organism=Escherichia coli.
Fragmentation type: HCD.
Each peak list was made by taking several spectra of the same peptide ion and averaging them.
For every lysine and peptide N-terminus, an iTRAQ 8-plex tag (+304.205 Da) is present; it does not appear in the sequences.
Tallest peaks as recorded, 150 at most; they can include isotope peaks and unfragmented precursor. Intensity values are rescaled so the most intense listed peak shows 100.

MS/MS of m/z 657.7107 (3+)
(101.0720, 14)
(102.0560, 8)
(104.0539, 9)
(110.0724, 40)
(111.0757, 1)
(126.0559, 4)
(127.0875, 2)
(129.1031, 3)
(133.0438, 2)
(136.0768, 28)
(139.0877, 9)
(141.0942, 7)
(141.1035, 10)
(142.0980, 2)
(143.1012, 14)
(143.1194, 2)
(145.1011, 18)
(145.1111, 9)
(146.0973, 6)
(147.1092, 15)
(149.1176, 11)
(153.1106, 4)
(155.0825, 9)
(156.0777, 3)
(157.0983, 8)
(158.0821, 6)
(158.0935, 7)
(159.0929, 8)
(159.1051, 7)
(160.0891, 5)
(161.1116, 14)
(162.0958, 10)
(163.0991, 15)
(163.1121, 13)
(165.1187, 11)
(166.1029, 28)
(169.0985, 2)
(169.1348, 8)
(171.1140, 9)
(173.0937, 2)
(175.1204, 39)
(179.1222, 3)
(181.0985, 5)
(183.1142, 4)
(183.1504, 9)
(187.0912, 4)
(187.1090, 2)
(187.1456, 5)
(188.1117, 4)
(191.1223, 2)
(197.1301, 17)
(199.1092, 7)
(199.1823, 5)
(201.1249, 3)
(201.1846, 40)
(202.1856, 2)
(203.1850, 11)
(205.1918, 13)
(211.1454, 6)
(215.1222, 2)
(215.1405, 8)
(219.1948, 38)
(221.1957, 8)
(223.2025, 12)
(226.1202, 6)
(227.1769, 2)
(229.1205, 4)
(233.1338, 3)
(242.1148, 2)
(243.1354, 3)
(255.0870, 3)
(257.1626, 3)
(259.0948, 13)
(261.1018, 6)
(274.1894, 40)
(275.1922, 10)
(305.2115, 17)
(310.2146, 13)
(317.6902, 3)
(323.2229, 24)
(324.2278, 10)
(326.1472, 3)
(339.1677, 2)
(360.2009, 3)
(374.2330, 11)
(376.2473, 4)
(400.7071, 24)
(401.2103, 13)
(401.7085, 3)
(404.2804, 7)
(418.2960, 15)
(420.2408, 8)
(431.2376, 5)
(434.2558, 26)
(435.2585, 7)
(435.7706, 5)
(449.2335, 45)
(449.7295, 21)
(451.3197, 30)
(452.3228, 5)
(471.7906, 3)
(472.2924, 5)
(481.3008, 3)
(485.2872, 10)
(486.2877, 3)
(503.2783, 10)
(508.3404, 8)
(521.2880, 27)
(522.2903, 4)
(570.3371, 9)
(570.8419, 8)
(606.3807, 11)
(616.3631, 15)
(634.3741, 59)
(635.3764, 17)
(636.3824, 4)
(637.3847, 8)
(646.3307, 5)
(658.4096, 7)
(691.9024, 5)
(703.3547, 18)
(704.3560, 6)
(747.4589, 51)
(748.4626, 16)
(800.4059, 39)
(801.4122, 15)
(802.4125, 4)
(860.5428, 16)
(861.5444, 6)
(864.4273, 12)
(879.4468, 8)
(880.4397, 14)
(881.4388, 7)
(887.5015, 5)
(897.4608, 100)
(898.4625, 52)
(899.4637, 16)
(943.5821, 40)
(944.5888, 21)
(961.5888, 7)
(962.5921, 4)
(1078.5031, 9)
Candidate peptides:
1. ESILLTIPPGSQAGQR, very strong, 99%
Bond coverage: 13 of 15
Taxon: Escherichia coli
Stretches of unproven order: S11-Q12, G14-Q15
Annotation:
175.12,y1
360.20,y3
431.24,y4
646.33,y6
703.35,y7
800.41,y8
400.71,y8^2
897.46,y9
449.23,y9^2
434.26,b1
521.29,b2
634.37,b3
747.46,b4
860.54,b5
961.59,b6
158.09,y1-NH3
879.45,y9-H2O
880.44,y9-NH3
503.28,b2-H2O
616.36,b3-H2O
943.58,b6-H2O
606.38,a3
242.11,int PGS
339.17,int PPGS
101.07,imm Q
102.06,imm E
305.21,tag ion
401.21,y8^2 iso1
401.71,y8^2 iso2
435.26,b1 iso1
449.73,y9^2 iso1
522.29,b2 iso1
635.38,b3 iso1
636.38,b3 iso2
704.36,y7 iso1
748.46,b4 iso1
801.41,y8 iso1
802.41,y8 iso2
861.54,b5 iso1
881.44,y9-NH3 iso1
898.46,y9 iso1
899.46,y9 iso2
944.59,b6-H2O iso1
962.59,b6 iso1